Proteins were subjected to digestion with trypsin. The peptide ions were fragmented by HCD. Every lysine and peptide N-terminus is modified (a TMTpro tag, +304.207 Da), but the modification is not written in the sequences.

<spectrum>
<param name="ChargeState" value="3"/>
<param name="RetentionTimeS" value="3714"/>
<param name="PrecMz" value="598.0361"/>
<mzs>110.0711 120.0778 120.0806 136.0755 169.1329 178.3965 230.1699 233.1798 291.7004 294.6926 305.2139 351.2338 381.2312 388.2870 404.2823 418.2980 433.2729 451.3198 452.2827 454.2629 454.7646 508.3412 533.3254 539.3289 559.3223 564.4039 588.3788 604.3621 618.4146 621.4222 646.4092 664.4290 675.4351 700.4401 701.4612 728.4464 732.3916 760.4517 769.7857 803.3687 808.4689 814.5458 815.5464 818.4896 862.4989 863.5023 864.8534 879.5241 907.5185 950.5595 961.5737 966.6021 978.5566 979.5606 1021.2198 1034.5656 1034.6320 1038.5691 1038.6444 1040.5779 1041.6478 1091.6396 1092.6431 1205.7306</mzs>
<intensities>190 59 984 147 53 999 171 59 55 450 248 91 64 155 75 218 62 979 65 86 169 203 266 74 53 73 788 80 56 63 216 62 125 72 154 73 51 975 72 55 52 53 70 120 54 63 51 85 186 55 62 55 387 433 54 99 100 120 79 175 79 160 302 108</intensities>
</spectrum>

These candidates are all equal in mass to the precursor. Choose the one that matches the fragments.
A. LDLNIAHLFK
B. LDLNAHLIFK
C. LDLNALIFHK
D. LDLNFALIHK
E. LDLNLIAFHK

D fits best.

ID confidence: very high
Marked peaks:
  110.0711 imm H
  120.0806 imm F
  294.6926 y(2)++
  305.2139 intact tag
  351.2338 y(3)++
  418.2980 b(1)
  451.3198 y(1)
  533.3254 b(2)
  588.3788 y(2)
  618.4146 a(3)
  646.4092 b(3)
  701.4612 y(3)
  760.4517 b(4)
  814.5458 y(4)
  879.5241 a(5)
  907.5185 b(5)
  950.5595 a(6)
  978.5566 b(6)
  979.5606 b(6) 13C
  1091.6396 b(7)